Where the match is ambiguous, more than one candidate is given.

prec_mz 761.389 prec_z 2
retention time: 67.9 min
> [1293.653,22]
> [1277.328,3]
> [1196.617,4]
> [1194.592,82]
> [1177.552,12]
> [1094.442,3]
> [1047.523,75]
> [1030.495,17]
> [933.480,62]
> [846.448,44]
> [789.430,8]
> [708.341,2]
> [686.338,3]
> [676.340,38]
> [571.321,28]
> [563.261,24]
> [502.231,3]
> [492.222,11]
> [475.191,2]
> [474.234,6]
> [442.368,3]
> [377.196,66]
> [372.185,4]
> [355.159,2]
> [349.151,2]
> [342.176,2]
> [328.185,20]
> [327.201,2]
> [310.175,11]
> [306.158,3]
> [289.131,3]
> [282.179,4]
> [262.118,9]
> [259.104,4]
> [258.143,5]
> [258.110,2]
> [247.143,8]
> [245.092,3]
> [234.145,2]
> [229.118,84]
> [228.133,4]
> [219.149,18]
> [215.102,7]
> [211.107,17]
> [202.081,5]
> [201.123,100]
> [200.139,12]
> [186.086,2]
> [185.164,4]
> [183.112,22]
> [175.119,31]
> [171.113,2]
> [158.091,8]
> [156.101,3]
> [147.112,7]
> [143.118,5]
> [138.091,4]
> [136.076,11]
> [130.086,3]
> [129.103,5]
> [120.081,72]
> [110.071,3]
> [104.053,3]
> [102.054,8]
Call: EVVFNSGLLADAMR
Confidence in the match: 0.99
Alternative assignments: none
Mods: none
Formula: C66H108N18O21S
Monoisotopic mass: 1520.7657 Da
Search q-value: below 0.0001
Protein: PNPLA domain-containing protein (HMPREF9195_01885, A0AA87NPR4)
Protein positions: 142-155
Measured neutral mass: 1520.763 Da
Residues whose order the peaks leave open: E1-V2, S6-G7
Assigned peaks: y1 = 175.12 | y2 = 306.16 | y3 = 377.20 | y4 = 492.22 | y5 = 563.26 | y7 = 789.43 | y9 = 933.48 | y10 = 1047.52 | y11 = 1194.59 | y12 = 1293.65 | b2 = 229.12 | b3 = 328.19 | y1-NH3 = 158.09 | y2-NH3 = 289.13 | y4-NH3 = 475.19 | y10-NH3 = 1030.50 | y11-NH3 = 1177.55 | b2-H2O = 211.11 | b3-H2O = 310.18 | a1 = 102.05 | a2 = 201.12 | int. GL-CO = 143.12 | int. GL = 171.11 | int. NS = 202.08 | int. VF-CO = 219.15 | int. VF = 247.14 | int. ADA = 258.11 | int. SGL = 258.14 | int. NSG = 259.10 | int. FN = 262.12 | int. FNS = 349.15 | int. NSGL = 372.19 | immonium M = 104.05 | immonium F = 120.08

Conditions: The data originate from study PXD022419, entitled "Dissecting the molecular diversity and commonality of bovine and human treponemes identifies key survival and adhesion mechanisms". Recorded for this sample: material: cell pellet. The digest was prepared with trypsin. The data come from Q Exactive.